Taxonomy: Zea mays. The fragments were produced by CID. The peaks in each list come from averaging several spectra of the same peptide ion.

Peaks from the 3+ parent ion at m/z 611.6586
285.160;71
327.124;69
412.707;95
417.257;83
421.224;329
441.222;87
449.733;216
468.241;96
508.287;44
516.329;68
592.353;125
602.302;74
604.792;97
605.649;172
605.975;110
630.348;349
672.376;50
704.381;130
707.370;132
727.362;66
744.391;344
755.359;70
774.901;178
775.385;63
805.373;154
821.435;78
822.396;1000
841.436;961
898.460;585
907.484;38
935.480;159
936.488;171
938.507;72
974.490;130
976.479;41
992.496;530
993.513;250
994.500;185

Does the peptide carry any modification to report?
No, none to report.

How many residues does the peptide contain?
Residues: 16.

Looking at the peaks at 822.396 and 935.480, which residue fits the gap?
The gap is 113.084, which matches leucine or isoleucine (L/I), residue mass 113.084.

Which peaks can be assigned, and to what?
285.160 b2+ | 327.124 internal-PND | 412.707 y7-NH3++ | 421.224 y7++ | 441.222 y8-NH3++ | 449.733 y8++ | 468.241 b8++ | 592.353 b5+ | 602.302 b11++ | 605.649 precursor-H2O+++ | 605.975 precursor-NH3+++ | 630.348 y5+ | 707.370 b6+ | 727.362 y6-NH3+ | 744.391 y6+ | 774.901 y14++ | 805.373 b7-NH3+ | 822.396 b7+ | 841.436 y7+ | 898.460 y8+ | 907.484 a8+ | 935.480 b8+ | 936.488 b8+ 13C | 974.490 b9-H2O+ | 992.496 b9+ | 993.513 y9-H2O+ | 994.500 y9-NH3+

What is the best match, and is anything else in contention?
QRPPIDDLGPNDVIQR
Estimated probability: 0.99

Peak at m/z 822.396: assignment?
Peak at m/z 822.396, assigned b7+: the first 7 residues (QRPPIDD), charge 1+.

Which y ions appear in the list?
y5, y6, y7, y8 and y14.

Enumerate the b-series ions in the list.
b2, b5, b6, b7, b8, b9 and b11.